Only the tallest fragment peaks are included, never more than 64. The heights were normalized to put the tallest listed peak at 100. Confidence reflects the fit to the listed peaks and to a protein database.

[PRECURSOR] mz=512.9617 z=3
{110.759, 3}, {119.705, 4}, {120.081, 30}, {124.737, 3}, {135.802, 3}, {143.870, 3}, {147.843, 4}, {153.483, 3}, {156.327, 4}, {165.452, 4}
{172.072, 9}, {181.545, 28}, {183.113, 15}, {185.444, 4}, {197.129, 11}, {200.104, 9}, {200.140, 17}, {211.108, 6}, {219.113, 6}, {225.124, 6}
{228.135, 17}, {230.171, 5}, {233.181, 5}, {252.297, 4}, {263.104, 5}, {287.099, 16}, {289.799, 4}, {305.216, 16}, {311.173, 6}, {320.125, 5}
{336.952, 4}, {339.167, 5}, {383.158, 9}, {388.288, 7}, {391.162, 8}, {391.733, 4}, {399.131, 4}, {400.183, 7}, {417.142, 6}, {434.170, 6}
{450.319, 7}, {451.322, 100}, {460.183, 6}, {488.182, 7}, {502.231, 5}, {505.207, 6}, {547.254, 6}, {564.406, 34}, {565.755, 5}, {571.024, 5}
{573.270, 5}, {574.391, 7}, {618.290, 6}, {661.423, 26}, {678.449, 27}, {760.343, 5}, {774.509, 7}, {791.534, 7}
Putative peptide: LNGDFAQLNLK(+304.21) (confident)
Mods: a TMTpro tag on K11
Theoretical neutral mass: 1535.8632 Da
Mass error: +0.0 ppm
Cleavages seen: 8 of 10
Observed mass: 1535.863 Da
Order taken from the database: L1-N2, G3-D4
Ion assignments: [(120.081, "imm(F)"), (172.072, "internal NG"), (200.104, "internal AQ"), (200.140, "a2+"), (211.108, "b2-NH3+"), (219.113, "internal FA"), (228.135, "b2+"), (263.104, "internal DF"), (287.099, "internal NGD"), (305.216, "intact tag"), (320.125, "internal GDF"), (383.158, "b4-NH3+"), (391.162, "internal GDFA"), (400.183, "b4+"), (434.170, "internal NGDF"), (451.322, "y1+"), (547.254, "b5+"), (564.406, "y2+"), (618.290, "b6+"), (661.423, "y3-NH3+"), (678.449, "y3+"), (774.509, "y4-NH3+"), (791.534, "y4+")]

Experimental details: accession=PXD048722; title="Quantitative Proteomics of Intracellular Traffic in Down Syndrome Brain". The sample was taken from Mus musculus. The protease here was trypsin. Instrument for these spectra: Orbitrap Fusion.